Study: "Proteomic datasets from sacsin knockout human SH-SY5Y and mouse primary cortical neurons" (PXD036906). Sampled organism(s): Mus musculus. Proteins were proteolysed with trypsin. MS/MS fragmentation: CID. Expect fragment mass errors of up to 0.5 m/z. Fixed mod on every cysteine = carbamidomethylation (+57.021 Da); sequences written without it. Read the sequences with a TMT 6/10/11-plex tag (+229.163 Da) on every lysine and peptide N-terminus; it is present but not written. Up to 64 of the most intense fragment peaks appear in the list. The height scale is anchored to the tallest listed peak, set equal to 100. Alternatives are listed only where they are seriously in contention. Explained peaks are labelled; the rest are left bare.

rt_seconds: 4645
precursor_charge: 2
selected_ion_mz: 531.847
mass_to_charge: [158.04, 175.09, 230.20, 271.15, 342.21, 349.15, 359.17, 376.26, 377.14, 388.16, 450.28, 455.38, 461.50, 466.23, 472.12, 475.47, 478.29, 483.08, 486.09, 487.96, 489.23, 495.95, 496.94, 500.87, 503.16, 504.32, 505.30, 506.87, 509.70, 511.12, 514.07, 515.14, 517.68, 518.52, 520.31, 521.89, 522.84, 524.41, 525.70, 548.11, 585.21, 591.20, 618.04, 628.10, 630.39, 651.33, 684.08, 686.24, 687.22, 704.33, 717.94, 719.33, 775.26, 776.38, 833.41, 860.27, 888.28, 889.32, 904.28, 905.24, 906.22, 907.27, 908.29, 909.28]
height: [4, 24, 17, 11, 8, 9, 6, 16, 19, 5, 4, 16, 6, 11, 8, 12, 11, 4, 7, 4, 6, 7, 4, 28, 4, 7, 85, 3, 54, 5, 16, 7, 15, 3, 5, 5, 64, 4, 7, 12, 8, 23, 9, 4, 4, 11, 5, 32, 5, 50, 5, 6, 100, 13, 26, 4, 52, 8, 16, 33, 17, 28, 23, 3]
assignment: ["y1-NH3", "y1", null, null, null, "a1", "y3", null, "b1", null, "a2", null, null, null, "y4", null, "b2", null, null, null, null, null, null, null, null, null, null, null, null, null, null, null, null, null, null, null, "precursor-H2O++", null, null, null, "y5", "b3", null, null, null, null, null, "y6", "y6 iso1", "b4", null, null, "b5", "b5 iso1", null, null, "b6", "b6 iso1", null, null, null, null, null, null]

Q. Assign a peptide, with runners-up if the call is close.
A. FTLLALR [firm, 99%]